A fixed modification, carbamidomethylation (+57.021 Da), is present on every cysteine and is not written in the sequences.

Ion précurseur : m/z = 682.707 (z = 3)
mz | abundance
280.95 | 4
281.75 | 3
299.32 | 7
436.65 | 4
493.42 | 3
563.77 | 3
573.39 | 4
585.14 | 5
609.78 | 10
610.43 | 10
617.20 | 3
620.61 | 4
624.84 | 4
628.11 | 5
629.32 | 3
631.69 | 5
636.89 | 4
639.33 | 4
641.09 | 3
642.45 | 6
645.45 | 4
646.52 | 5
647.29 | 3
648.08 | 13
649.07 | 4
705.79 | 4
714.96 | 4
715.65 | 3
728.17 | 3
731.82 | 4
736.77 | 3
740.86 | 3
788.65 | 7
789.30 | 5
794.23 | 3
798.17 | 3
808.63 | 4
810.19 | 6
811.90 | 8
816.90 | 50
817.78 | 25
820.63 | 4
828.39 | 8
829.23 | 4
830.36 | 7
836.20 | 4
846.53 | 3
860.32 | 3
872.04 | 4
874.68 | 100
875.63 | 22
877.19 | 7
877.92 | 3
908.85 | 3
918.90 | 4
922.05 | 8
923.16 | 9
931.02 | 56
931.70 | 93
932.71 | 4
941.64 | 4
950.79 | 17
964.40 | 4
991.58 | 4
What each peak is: b3 = 299.32, y10++ = 609.78, y14++ = 816.90, b8 = 828.39, b8 13C = 829.23, y15++ = 874.68, y16++ = 931.02, b17++ = 950.79
Peptide: GKLDGNQDLIRFAQTLEK
Posterior probability: 99%
Intensity explained: 40%; Bond coverage: 5 of 17; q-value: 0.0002; Precursor neutral mass: 2045.099 Da

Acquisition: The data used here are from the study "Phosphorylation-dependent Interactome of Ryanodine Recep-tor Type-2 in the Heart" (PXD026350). The analysed material came from Mus musculus. Sample details: material: heart ventricle lysate. The digestion used trypsin. The mass spectrometer used was LTQ Orbitrap Discovery, with CID as the fragmentation method. Fragment tolerance: 0.5 m/z.